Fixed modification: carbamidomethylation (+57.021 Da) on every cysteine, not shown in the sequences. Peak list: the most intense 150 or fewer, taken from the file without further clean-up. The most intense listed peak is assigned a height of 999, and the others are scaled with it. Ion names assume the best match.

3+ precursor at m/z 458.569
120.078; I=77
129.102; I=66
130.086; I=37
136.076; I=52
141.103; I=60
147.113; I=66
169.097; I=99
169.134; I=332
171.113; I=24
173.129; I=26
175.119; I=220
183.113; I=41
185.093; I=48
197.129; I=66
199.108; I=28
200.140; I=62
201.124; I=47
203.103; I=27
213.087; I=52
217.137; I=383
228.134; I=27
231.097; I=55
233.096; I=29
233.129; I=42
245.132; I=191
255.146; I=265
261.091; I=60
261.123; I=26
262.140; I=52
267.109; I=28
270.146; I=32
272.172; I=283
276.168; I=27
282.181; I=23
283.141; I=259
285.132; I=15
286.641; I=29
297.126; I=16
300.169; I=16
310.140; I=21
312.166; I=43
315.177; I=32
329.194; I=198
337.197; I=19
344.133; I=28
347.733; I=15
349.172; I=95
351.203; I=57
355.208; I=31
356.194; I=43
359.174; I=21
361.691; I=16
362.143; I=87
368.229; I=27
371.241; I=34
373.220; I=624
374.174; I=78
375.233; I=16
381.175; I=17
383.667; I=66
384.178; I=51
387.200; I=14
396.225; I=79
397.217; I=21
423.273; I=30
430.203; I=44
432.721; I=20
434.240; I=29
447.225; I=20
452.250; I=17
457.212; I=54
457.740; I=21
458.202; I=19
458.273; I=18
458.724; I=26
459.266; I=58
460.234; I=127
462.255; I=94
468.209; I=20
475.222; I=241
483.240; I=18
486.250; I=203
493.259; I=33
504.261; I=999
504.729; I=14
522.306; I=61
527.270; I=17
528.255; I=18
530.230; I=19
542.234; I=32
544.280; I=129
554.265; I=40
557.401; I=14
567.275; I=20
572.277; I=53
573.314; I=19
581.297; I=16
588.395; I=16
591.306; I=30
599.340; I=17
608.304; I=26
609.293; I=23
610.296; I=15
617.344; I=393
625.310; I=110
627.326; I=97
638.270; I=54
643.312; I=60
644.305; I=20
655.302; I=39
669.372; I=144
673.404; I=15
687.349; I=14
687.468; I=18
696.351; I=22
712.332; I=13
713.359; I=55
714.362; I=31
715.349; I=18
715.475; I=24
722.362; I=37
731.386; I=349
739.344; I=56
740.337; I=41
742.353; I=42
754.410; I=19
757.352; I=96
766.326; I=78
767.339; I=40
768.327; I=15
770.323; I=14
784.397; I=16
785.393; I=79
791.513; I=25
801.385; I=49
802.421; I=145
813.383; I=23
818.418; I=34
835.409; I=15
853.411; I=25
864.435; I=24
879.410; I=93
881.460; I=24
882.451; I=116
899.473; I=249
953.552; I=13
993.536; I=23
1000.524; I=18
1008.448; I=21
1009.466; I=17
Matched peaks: 141.10: int. PA-CO, 169.10: int. PA, 171.11: int. TP-CO, 175.12: y1, 199.11: int. TP, 200.14: int. NL-CO, 203.10: int. ET-CO, 213.09: int. ET-H2O, 217.14: a2, 228.13: int. NL, 231.10: int. ET, 233.10: int. MT, 245.13: b2, 255.15: y2-NH3, 261.09: int. ME, 270.15: int. TPA, 272.17: y2, 283.14: int. PAN, 300.17: y5-H2O++, 355.21: y3-H2O, 356.19: y3-NH3, 359.17: int. NLM, 373.22: y3, 374.17: b3, 396.23: int. PANL, 447.23: a4, 475.22: b4, 486.25: y4-H2O, 504.26: y4, 544.28: a5, 554.27: b5-H2O, 572.28: b5, 599.34: y5-H2O, 617.34: y5, 643.31: b6, 687.35: precursor++, 731.39: y6, 739.34: b7-H2O, 740.34: b7-NH3, 757.35: b7, 785.39: y7-NH3, 802.42: y7, 853.41: b8-NH3, 881.46: y8-H2O, 882.45: y8-NH3, 899.47: y8, 1000.52: y9
Best candidate: LMETPANLMTPR
ID confidence: confident
Could also be: none found
Modified residues: none; Monoisotopic mass: 1372.6843 Da; Matched intensity: 60%; Bond coverage: 10 of 11; Measured neutral mass: 1372.685 Da; Stretches of unproven order: L1-M2
Further peaks fit a co-eluting peptide: SHHFEQLEVPYLSDK/4 at m/z 457.98, with 147.11: y1, 262.14: y2, 349.17: y3, 462.26: y4, 638.27: b5, 766.33: b6, 879.41: b7, 1008.45: b8

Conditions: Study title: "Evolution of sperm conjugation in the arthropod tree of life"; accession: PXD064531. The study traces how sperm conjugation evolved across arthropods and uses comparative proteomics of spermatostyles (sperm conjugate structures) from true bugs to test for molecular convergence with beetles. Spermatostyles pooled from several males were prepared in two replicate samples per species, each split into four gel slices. Sample conditions: organism: Cuerna striata; material: spermatostyles (pooled from several males); extract: SDS-PAGE gel slice, in-gel tryptic digest; fraction: gel slice 2. The protease used was trypsin. Measured on Orbitrap Fusion Lumos.